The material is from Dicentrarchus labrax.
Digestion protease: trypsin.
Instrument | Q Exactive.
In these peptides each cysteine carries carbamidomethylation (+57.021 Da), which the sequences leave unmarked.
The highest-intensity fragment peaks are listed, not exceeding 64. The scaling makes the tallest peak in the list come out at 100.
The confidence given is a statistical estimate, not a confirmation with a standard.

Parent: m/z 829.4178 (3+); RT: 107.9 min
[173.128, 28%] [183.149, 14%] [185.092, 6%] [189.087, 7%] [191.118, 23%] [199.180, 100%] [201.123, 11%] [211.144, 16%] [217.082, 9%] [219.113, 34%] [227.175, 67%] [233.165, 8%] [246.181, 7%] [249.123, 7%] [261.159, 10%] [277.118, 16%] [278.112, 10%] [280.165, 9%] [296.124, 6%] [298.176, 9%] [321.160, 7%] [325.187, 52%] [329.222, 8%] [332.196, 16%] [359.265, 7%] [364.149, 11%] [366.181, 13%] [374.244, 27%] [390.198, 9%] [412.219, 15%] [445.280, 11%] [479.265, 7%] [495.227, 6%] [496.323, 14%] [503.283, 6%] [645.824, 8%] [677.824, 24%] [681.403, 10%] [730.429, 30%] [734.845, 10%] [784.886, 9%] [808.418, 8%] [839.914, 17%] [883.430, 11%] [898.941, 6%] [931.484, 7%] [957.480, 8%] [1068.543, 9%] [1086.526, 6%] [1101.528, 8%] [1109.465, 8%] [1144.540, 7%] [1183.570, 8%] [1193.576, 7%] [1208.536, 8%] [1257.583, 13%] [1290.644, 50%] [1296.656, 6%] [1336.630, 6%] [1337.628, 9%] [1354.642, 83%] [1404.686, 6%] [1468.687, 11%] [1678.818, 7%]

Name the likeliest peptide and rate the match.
{"IIFAFESPLNPGNEEM(ox)GQHLVK": "almost certain"}

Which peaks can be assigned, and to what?
183.149	int PL-CO
185.092	int SP
189.087	int ES-CO
191.118	int FA-CO
199.180	a2
211.144	int PL
217.082	int ES
219.113	int FA
227.175	b2
233.165	int IF-CO
246.181	y2
249.123	int FE-CO
261.159	int IF
277.118	int FE
280.165	int SPL-H2O
298.176	int SPL
325.187	int PLN
332.196	int IFA
359.265	y3
364.149	int FES
366.181	int FAF
374.244	b3
412.219	int SPLN
445.280	b4
479.265	int IFAF
495.227	int FAFE
496.323	y4
645.824	y12-CH4SO^2
677.824	y12^2
681.403	y6
734.845	y13^2
808.418	b7
839.914	y15^2
883.430	y16^2
957.480	y8
1086.526	y9
1257.583	y11
1290.644	y12-CH4SO
1336.630	y12-H2O
1337.628	y12-H2O M+1
1354.642	y12
1404.686	y13-CH4SO
1468.687	y13
1678.818	y15

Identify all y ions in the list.
y2, y3, y4, y6, y8, y9, y11, y12, y13, y15 and y16.

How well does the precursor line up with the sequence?
From the calculated m/z, 829.4177, an error of +0.2 ppm follows.